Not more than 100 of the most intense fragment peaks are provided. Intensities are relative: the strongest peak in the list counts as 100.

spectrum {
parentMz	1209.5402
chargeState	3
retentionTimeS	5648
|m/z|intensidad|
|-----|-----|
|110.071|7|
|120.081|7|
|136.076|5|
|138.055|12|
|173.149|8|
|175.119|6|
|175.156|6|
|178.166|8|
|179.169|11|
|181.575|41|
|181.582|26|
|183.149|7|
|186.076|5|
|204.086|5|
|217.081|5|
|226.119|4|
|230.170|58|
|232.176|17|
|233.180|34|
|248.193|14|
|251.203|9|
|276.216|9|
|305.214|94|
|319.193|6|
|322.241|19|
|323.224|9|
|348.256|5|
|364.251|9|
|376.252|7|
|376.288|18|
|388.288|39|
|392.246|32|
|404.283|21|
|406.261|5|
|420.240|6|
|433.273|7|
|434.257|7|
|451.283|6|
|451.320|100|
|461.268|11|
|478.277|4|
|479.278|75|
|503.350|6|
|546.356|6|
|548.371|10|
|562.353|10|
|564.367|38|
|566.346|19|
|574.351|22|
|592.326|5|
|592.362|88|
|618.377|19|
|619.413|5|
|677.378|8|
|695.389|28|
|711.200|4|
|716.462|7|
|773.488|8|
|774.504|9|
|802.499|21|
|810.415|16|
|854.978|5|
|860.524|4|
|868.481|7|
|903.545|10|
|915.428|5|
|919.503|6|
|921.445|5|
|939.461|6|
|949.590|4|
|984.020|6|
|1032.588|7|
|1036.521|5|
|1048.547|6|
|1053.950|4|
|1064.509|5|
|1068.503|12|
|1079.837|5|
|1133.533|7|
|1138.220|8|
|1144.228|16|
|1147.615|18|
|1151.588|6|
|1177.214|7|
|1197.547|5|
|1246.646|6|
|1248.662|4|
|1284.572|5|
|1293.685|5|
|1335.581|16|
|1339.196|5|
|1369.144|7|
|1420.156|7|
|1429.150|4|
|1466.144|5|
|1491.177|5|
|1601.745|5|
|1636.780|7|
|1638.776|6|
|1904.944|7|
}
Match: [TMTpro]-SSLPITEDEK[TMTpro]EEES[Phospho]S[Phospho]EEEDEDK[TMTpro] (high, 99%)
Modified residues: a TMTpro tag on the N-terminus, a TMTpro tag on K10, phosphorylation on S14, phosphorylation on S15 and a TMTpro tag on K22; Monoisotopic mass: 3625.6154 Da; Precursor mass error: -4.6 ppm; Share of listed intensity explained: 50%; Cleavages seen: 18 of 21; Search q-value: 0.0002
Fragment ions:
- 451.320: y1
- 566.346: y2
- 695.389: y3
- 810.415: y4
- 939.461: y5
- 1068.503: y6
- 1197.547: y7
- 392.246: b1
- 479.278: b2
- 592.362: b3
- 802.499: b5
- 903.545: b6
- 1032.588: b7
- 1147.615: b8
- 854.978: b10++
- 919.503: b11++
- 984.020: b12++
- 1048.547: b13++
- 677.378: y3-H2O
- 921.445: y5-H2O
- 461.268: b2-H2O
- 574.351: b3-H2O
- 1335.581: b17-H2O++
- 364.251: a1
- 451.283: a2
- 564.367: a3
- 774.504: a5
- 562.353: int EK[TMTpro]
- 305.214: tag ion

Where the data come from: Sample species: Mus musculus. Cells lysed in urea buffer, reduced, alkylated, digested with LysC and trypsin, TMTpro 16-plex labelled and pooled. Phosphopeptides enriched by sequential metal oxide affinity chromatography (SMOAC), basic reversed-phase fractionated, analysed on an Orbitrap Eclipse with HCD MS2 or SPS MS3. The digestion used trypsin. Note that the data were acquired on Orbitrap Eclipse with HCD fragmentation.